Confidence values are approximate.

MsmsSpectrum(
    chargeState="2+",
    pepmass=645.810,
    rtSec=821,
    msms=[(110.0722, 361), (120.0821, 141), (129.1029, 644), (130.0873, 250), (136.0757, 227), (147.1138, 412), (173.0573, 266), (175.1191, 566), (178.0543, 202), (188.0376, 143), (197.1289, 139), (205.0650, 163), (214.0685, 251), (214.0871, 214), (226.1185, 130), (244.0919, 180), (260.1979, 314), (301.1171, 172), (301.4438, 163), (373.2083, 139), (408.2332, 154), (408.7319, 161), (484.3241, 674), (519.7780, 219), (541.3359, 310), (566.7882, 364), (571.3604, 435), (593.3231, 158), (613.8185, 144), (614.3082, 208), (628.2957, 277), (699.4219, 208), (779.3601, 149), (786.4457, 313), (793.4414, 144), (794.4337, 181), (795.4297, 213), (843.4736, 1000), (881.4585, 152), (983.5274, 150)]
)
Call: DGAGM(+15.99)GSQSPVLR
Reliability: confident
Intensity explained: 37% | Bond coverage: 9 of 12 | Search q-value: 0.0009 | Source protein: Polypyrimidine tract-binding protein 1 (ptbp1a, Q503D3) | Position in protein: 183-195 | Protein's organism: Danio rerio | Neutral mass: 1289.605 Da | Specificity: one end was not made by the enzyme
Fragment annotation: b2 173.0573 | y1 175.1191 | b3 244.0919 | b4 301.1171 | y4 484.3241 | y5 571.3604 | y6 699.4219 | y7 786.4457 | y8 843.4736 | y10-64 983.5274

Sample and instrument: The analysed material came from Danio rerio. Experimental condition: material: gastrointestinal tract. Digestion of the proteins employed trypsin. Which instrument and fragmentation? Q Exactive HF and HCD.